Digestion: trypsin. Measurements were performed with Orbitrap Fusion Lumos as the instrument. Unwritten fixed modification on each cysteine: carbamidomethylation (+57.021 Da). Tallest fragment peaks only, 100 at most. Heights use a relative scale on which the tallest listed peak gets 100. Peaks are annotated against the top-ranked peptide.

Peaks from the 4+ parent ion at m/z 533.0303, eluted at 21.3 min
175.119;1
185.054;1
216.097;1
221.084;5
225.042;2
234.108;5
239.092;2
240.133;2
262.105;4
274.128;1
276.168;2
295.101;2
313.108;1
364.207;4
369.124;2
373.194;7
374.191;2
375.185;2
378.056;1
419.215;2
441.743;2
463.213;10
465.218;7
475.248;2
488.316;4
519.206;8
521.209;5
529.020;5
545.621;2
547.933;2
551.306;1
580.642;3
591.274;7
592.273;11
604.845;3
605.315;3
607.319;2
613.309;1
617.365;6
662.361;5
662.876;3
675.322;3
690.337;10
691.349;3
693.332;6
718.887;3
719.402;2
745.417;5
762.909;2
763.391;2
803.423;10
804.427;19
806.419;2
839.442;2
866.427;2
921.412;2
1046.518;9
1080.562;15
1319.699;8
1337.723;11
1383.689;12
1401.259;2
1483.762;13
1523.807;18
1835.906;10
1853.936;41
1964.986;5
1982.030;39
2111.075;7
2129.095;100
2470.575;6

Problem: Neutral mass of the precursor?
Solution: 2128.092 Da; that is (m/z − 1.00728) times 4.

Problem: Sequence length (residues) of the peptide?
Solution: Length: 18 residues.

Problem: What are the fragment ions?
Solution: 175.119 y1, 276.168 b2, 364.207 y6-H2O++, 373.194 b3-H2O, 441.743 y7++, 488.316 y4, 547.933 b14+++, 551.306 y14+++, 604.845 y10++, 617.365 y5, 675.322 b6-H2O, 693.332 b6, 718.887 y12++, 745.417 y6, 1080.562 y9, 1319.699 y11-H2O, 1337.723 y11, 1523.807 y13, 1835.906 y16-H2O, 1853.936 y16, 1964.986 y17-NH3, 1982.030 y17, 2129.095 p

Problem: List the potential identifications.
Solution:
1. FKDSQSVEKPTHQELSLR: confident

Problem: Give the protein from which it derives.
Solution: Eukaryotic translation initiation factor 4G1, isoform B (eIF4G1, A8DZ29), residues 745 to 762.